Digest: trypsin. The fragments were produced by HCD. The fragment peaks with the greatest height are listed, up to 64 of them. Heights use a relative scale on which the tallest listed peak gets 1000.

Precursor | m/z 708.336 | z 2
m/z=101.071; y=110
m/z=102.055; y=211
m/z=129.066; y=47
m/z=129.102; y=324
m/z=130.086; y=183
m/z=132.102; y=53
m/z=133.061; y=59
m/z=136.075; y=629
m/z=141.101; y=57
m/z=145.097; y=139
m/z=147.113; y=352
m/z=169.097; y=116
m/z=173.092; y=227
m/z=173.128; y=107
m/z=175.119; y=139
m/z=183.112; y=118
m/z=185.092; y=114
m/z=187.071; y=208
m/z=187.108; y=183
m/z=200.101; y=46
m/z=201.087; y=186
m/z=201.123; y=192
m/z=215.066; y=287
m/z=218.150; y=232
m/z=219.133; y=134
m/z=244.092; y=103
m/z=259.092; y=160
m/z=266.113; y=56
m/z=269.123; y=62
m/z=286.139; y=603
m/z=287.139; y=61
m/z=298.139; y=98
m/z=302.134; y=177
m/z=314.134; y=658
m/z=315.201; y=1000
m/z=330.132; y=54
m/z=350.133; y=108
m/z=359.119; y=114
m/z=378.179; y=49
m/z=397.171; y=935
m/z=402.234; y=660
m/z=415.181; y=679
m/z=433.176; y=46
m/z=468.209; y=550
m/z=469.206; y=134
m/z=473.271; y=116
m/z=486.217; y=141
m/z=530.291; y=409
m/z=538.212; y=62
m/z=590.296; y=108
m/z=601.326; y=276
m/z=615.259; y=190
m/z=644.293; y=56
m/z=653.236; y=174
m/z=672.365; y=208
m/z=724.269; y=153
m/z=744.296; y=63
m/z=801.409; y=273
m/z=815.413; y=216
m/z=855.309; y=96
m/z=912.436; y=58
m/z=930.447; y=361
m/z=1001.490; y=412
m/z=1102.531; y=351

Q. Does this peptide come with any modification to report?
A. Yes, this peptide has acetylation on the N-terminus.

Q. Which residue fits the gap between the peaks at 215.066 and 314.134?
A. A gap of 99.068 fits valine (V), residue mass 99.068.

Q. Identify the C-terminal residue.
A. Lysine (K)

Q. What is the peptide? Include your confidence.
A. [Acetyl]-GDVTAEEAAGASPAK
Certainty: 0.99

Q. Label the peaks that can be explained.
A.
m/z 101.07: internal AG-CO
m/z 102.06: imm E
m/z 129.07: internal AG
m/z 129.10: y1-H2O
m/z 130.09: y1-NH3
m/z 141.10: internal PA-CO
m/z 145.10: internal TA-CO
m/z 147.11: y1
m/z 169.10: internal PA
m/z 173.09: internal TA
m/z 185.09: internal SP
m/z 187.07: a2
m/z 200.10: internal AAG
m/z 201.09: internal AE
m/z 201.12: y2-NH3
m/z 215.07: b2
m/z 218.15: y2
m/z 259.09: internal EE
m/z 286.14: a3
m/z 302.13: internal TAE
m/z 314.13: b3
m/z 315.20: y3
m/z 397.17: b4-H2O
m/z 402.23: y4
m/z 415.18: b4
m/z 468.21: b5-H2O
m/z 473.27: y5
m/z 486.22: b5
m/z 530.29: y6
m/z 601.33: y7
m/z 615.26: b6
m/z 672.37: y8
m/z 744.30: b7
m/z 801.41: y9
m/z 912.44: y10-H2O
m/z 930.45: y10
m/z 1001.49: y11
m/z 1102.53: y12

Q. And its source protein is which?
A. MARCKS-related protein (MARCKSL1, P49006), residues 11 to 25.